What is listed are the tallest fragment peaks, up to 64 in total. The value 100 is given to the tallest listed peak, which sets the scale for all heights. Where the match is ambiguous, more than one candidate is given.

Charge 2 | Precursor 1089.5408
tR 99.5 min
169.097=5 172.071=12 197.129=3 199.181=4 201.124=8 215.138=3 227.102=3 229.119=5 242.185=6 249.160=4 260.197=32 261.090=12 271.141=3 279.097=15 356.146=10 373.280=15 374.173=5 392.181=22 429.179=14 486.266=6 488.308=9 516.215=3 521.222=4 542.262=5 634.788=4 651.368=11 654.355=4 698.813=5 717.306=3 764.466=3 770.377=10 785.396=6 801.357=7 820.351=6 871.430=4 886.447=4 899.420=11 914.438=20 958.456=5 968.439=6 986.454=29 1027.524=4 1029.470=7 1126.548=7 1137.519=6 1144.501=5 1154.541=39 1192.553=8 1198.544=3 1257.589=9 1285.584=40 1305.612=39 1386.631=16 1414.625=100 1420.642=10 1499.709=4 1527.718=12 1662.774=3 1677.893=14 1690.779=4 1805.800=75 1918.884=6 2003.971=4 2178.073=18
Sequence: GNVDDIRESPAMEIYDILK
ID confidence: possible
Competing matches: GNVDDIRESPAMEIYDLLK, possible
I/L variants: identical fragment masses.
What each peak is, taking the likeliest candidate: 169.097 = int(PA), 172.071 = b2, 201.124 = int(DI-28), 229.119 = int(DI), 242.185 = y2-18, 260.197 = y2, 261.090 = int(ME), 271.141 = b3, 279.097 = int(YD), 373.280 = y3, 374.173 = int(MEI), 392.181 = int(IYD), 429.179 = int(PAME), 486.266 = int(IRES), 488.308 = y4, 521.222 = int(EIYD), 542.262 = b10^2, 634.788 = b12-17^2, 651.368 = y5, 698.813 = b13-18^2, 770.377 = b7, 871.430 = a8, 899.420 = b8, 958.456 = a9, 968.439 = b9-18, 986.454 = b9, 1126.548 = a11, 1137.519 = b11-17, 1154.541 = b11, 1257.589 = a12, 1285.584 = b12, 1386.631 = a13, 1414.625 = b13, 1499.709 = a14, 1527.718 = b14, 1662.774 = a15, 1677.893 = y14, 1690.779 = b15, 1805.800 = b16, 1918.884 = b17, 2178.073 = precursor

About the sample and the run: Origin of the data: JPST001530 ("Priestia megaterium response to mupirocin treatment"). Species of origin: Priestia megaterium NBRC 15308 = ATCC 14581. Proteomic analysis of Priestia megaterium cells on a Q Exactive mass spectrometer. The sample: strain: NBRC 15308 (ATCC 14581). Proteolysis was carried out with trypsin. Mass spectrometer: Q Exactive.